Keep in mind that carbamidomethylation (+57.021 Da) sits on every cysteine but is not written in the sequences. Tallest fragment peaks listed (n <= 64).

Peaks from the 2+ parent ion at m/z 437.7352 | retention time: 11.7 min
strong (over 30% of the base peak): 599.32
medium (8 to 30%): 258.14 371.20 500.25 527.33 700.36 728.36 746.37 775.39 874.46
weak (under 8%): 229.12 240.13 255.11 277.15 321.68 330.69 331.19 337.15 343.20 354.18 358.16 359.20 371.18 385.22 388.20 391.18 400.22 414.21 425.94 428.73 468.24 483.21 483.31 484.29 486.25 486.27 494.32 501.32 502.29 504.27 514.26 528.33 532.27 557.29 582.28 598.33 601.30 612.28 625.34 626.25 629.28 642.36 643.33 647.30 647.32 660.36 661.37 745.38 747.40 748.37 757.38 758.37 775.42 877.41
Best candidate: VDRIDEK
Estimated confidence: 99%
Other possibilities: n/a
Mods: none
Chemical formula: C36H63N11O14
Monoisotopic mass: 873.4556 Da
Precursor error: +0.3 ppm
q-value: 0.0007
Source protein: Lrp-family transcriptional regulator (CCNA_00616, A0A0H3C676)
Location: 2-8
Neutral mass: 873.456 Da
Stretches of unproven order: none
Fragment ions:
| m/z | ion |
|---|---|
| 229.12 | int ID |
| 258.14 | y2-H2O |
| 321.68 | y5-H2O++ |
| 330.69 | y5++ |
| 343.20 | a3 |
| 354.18 | b3-NH3 |
| 371.20 | b3 |
| 385.22 | int DRI |
| 388.20 | y6++ |
| 391.18 | y3 |
| 428.73 | p-H2O++ |
| 484.29 | b4 |
| 486.25 | y4-H2O |
| 500.25 | int DRID |
| 504.27 | y4 |
| 514.26 | int RIDE |
| 582.28 | b5-NH3 |
| 599.32 | b5 |
| 642.36 | y5-H2O |
| 643.33 | y5-NH3 |
| 660.36 | y5 |
| 700.36 | a6 |
| 728.36 | b6 |
| 757.38 | y6-H2O |
| 758.37 | y6-NH3 |
| 775.39 | y6 |
| 874.46 | p |

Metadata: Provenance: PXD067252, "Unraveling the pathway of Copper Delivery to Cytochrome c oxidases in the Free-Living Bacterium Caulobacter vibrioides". Sample from Caulobacter vibrioides NA1000. Experimental condition: strain: NA1000; material: whole cells. Proteolysis was carried out with trypsin. MS instrument: timsTOF Pro.